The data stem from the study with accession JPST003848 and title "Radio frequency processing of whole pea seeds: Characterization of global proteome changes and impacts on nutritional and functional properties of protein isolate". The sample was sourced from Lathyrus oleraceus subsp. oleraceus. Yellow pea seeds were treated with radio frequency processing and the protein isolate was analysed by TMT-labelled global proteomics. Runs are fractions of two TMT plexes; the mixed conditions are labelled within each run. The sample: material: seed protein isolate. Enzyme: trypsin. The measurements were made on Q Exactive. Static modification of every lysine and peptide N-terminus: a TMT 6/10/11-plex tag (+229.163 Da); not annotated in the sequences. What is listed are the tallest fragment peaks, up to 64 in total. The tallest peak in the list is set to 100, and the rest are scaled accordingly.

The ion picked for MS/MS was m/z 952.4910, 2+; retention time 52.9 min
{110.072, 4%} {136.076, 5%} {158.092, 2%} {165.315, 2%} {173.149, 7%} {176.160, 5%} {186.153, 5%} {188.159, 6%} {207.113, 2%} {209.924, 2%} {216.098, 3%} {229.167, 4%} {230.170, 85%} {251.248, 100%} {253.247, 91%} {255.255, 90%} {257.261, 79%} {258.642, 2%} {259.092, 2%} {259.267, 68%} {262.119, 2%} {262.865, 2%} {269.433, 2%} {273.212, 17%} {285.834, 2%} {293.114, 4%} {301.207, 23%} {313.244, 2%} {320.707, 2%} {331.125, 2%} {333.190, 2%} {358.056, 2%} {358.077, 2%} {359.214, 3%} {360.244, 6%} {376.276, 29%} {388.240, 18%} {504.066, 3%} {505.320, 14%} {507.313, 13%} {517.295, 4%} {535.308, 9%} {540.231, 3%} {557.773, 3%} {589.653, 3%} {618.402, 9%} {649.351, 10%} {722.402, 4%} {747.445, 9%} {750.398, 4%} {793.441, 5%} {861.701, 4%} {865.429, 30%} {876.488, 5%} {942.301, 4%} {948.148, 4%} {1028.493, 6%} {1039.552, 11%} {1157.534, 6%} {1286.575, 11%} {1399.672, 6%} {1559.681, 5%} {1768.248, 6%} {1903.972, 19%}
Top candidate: ASFNTDYEEIEK - 99%
Modifications: only the fixed ones
Formula: C79[13C]8H132N16[15N]2O29
Calculated mass: 1902.9617 Da
Intensity explained: 39%
Cleavages seen: 11 of 11
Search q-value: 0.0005
Order not shown by the fragments: none
Annotated peaks:
ion	m/z
immonium Y	136.076
intact tag	230.170
a1	273.212
b1	301.207
internal-NTD	331.125
a2	360.244
y1	376.276
b2	388.240
y2	505.320
a3	507.313
b3-H2O	517.295
b3	535.308
y3	618.402
b4	649.351
a5	722.402
y4	747.445
b5	750.398
b6	865.429
y5	876.488
b7	1028.493
y6	1039.552
b8	1157.534
b9	1286.575
precursor	1903.972